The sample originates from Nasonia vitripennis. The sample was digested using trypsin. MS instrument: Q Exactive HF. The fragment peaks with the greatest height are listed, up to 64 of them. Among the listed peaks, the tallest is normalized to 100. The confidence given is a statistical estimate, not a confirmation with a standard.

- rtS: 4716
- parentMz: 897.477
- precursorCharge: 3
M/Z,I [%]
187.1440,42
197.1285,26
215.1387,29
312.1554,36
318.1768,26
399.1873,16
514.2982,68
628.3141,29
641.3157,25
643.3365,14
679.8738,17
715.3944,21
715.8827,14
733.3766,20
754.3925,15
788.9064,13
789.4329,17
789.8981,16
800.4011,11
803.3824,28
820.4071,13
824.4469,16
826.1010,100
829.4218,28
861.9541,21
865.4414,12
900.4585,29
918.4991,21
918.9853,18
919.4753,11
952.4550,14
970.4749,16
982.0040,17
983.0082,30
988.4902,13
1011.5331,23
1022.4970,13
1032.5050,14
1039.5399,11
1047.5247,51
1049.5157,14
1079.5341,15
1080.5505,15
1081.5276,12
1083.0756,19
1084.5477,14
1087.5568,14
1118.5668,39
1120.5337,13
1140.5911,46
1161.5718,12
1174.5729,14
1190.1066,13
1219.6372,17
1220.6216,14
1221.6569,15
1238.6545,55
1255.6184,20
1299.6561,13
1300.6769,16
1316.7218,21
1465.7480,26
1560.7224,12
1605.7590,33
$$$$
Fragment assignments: 318.1768 is y3; 514.2982 is y5; 643.3365 is y6; 829.4218 is y7; 900.4585 is y8; 1047.5247 is y9; 1118.5668 is y10; 1255.6184 is y11; 628.3141 is y11^2; 1465.7480 is y13; 733.3766 is y13^2; 861.9541 is y15^2; 918.4991 is y16^2; 983.0082 is y17^2; 1039.5399 is y18^2; 1083.0756 is y19^2; 1140.5911 is y20^2; 1190.1066 is y21^2; 1238.6545 is y22^2; 826.1010 is y22^3; 215.1387 is b2; 788.9064 is y14-H2O^2; 197.1285 is b2-H2O; 1080.5505 is b19-NH3^2; 187.1440 is a2; 312.1554 is int(PVD); 399.1873 is int(PVDS); 641.3157 is int(PVDSLE)
Peptide call: LTPVDSLEIKEPIHAFAWEPVGNK
How sure: secure
Modified residues: none
Formula: C125H192N30O36
Calculated mass: 2689.4116 Da
Intensity explained: 60%
Backbone bonds with an ion: 17 of 23
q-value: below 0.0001
Precursor neutral mass: 2689.409 Da
Order not fixed by the main ion series: L1-T2, K10-E11, P12-I13, P20-V21, G22-K24